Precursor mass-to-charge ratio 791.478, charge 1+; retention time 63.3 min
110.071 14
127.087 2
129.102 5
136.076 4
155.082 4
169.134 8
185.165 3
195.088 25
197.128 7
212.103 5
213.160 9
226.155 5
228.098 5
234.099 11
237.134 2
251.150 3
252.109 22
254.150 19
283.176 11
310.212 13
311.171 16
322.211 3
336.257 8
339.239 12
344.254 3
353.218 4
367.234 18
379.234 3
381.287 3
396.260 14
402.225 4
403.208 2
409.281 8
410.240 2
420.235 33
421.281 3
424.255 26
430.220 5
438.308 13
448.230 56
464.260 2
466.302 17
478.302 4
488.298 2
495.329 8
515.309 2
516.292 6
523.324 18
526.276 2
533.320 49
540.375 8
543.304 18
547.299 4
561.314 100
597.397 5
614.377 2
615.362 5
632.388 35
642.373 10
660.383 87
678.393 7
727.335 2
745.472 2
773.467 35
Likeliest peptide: HGGPVLVI (confident, 99%)
Modifications: none; Elemental formula: C37H62N10O9; Explained intensity: 73%; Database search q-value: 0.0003; Protein: Macrophage colony-stimulating factor 1 receptor (CSF1R, P07333); Location: 655-662; Taxon: Homo sapiens; Measured neutral mass: 790.471 Da; Order taken from the database: H1-G2, P4-V5
Marked peaks:
imm H: 110.07
internal GP-CO: 127.09
internal GP: 155.08
internal PV-CO: 169.13
b2: 195.09
internal PV: 197.13
internal GGP: 212.10
y2-H2O: 213.16
b3: 252.11
internal GPV: 254.15
internal PVL: 310.21
internal GGPV: 311.17
y3: 344.25
internal GPVL: 367.23
internal PVLV: 409.28
a5: 420.24
b5-H2O: 430.22
b5: 448.23
a6: 533.32
y5: 540.38
b6-H2O: 543.30
b6: 561.31
y6: 597.40
a7: 632.39
b7-H2O: 642.37
b7: 660.38
precursor-H2O: 773.47

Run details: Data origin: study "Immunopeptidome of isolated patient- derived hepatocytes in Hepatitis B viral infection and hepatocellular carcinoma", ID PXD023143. Species: Homo sapiens. Sample details: extract: HLA-I bound peptides (immunoprecipitation). Protease: none. Fragmentation was carried out by HCD, with Orbitrap Fusion Lumos as the instrument.